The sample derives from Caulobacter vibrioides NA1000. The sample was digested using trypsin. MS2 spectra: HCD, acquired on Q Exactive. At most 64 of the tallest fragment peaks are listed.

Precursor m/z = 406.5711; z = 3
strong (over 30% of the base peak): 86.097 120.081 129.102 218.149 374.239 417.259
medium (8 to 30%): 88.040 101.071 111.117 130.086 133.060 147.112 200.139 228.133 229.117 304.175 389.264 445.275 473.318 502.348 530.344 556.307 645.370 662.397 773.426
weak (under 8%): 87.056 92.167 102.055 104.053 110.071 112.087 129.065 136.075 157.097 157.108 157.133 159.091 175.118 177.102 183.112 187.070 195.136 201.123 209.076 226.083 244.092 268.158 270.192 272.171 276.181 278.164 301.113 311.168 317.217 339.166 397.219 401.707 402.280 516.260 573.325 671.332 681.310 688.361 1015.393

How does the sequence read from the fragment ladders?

Precursor m/z 406.5711, charge 3+, neutral mass 1216.691 Da.

y ladder as read from the C-terminus, with water plus a proton (19.018) as the base:
y1 147.112: +128.094 = K
y2 218.149: +71.037 = A
y3 317.217: +99.068 = V
y4 374.239: +57.022 = G
y5 445.275: +71.036 = A
y7 688.361: +243.086 = possibly D + Q, or E + N, or G + W
From the final y ion to the whole peptide (MH+): 529.34 = residues not identified by this step

b series, N-terminal residue first, counted from a proton (1.007):
b2 304.175: +303.168 = possibly F + R
b3 417.259: +113.084 = L/I
b4 530.344: +113.085 = L/I
b5 645.370: +115.026 = D
b6 773.426: +128.056 = Q

That gives <gap 303.168>LLDQAGVAK; these steps do not settle the rest. Each L may be isoleucine.

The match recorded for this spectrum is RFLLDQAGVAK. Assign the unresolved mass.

- RF: calculated 303.170, observed 303.168
The whole peptide comes to 1216.693 Da, against 1216.691 measured.

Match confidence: 0.99
Peak identities: imm L/I 86.097 | imm D 88.040 | imm Q 101.071 | imm R-NH3 112.087 | imm F 120.081 | AG internal 129.065 | y(1)-H2O 129.102 | y(1)-NH3 130.086 | y(1) 147.112 | GV internal 157.097 | y(2)-H2O 200.139 | y(2)-NH3 201.123 | y(2) 218.149 | AGV internal 228.133 | LD internal 229.117 | DQ internal 244.092 | a(2) 276.181 | b(2) 304.175 | y(3) 317.217 | y(4) 374.239 | a(3) 389.264 | b(3) 417.259 | y(5) 445.275 | a(4) 502.348 | b(4) 530.344 | y(6)-NH3 556.307 | b(5) 645.370 | y(7)-NH3 671.332 | y(7) 688.361 | b(6) 773.426